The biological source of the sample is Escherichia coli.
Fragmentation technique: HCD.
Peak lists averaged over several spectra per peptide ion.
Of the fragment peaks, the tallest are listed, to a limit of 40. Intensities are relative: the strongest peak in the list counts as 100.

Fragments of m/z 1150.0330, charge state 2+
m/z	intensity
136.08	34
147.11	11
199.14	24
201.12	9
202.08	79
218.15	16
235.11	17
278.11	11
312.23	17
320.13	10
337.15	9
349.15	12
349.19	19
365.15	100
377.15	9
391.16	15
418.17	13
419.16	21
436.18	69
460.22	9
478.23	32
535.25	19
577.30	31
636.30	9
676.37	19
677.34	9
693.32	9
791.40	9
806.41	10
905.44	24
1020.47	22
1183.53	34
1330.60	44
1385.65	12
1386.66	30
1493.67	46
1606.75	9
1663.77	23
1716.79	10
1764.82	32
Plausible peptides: {"SNYAVTGLYFYDNDVVEMAK": 0.99}
PTMs: none; Elemental formula: C104H151N23O34S; Monoisotopic mass: 2298.0515 Da; Stretches of unproven order: S1-N2
Interpreted peaks:
136.08	34	Y immonium
147.11	11	y1
199.14	24	internal VV
201.12	9	y2-NH3
202.08	79	b2
218.15	16	y2
235.11	17	internal YA
278.11	11	internal NY
312.23	17	?
320.13	10	?
337.15	9	a3
349.15	12	internal NYA
349.19	19	y3
365.15	100	b3
377.15	9	?
391.16	15	?
418.17	13	b4-H2O
419.16	21	b4-NH3
436.18	69	b4
460.22	9	y4-H2O
478.23	32	y4
535.25	19	b5
577.30	31	y5
636.30	9	b6
676.37	19	y6
677.34	9	?
693.32	9	b7
791.40	9	y7
806.41	10	b8
905.44	24	y8
1020.47	22	y9
1183.53	34	y10
1330.60	44	y11
1385.65	12	?
1386.66	30	?
1493.67	46	y12
1606.75	9	y13
1663.77	23	y14
1716.79	10	?
1764.82	32	y15